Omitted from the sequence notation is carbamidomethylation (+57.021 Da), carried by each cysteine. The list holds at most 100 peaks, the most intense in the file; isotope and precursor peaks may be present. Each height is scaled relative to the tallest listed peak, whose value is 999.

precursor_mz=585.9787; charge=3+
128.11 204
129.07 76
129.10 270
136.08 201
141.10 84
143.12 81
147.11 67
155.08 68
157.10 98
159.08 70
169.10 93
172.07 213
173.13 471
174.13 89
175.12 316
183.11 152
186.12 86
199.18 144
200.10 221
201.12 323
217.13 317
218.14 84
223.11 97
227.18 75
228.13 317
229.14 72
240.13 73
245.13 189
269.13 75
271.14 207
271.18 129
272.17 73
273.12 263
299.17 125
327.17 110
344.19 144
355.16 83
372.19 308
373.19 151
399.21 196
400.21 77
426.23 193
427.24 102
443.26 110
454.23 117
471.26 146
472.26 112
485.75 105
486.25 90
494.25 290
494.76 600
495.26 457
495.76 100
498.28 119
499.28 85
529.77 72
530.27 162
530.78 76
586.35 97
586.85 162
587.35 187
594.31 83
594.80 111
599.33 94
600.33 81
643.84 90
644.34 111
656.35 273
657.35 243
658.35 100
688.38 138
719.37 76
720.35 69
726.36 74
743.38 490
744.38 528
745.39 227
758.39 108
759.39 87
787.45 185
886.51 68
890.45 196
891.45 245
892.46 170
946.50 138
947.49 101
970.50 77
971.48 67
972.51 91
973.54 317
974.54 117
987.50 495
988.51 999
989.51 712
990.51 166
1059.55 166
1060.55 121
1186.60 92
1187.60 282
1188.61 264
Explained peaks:
- y1, 175.12
- y3, 399.21
- y4, 498.28
- y5, 599.33
- y6, 656.35
- y7, 743.38
- y8, 890.45
- y9, 987.50
- y9++, 494.25
- y10++, 529.77
- y12, 1186.60
- b2, 201.12
- b4, 372.19
- b5, 471.26
- b2-H2O, 183.11
- b3-H2O, 240.13
- b4-NH3, 355.16
- b5-NH3, 454.23
- a2, 173.13
- a4, 344.19
- a5, 443.26
- internal GAA, 200.10
- internal VGA, 228.13
- internal GNV, 271.14
- internal TGN, 273.12
- internal VGAA, 299.17
- a2 iso1, 174.13
- internal VGA iso1, 229.14
- b4 iso1, 373.19
- y3 iso1, 400.21
Proposed sequence: VTGNVVGAAPFSGTVSHR [firm]
PTMs: none | Chemical formula: C76H122N24O24 | Share of listed intensity explained: 34% | Bond coverage: 13 of 17 | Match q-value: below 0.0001 | Neutral mass: 1754.914 Da

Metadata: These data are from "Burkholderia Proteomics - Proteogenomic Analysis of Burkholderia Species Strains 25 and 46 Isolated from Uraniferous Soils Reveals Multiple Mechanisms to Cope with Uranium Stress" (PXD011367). Sample source (organism): Burkholderia sp. H5.7(2011). Protease used: trypsin. Measured on Q Exactive.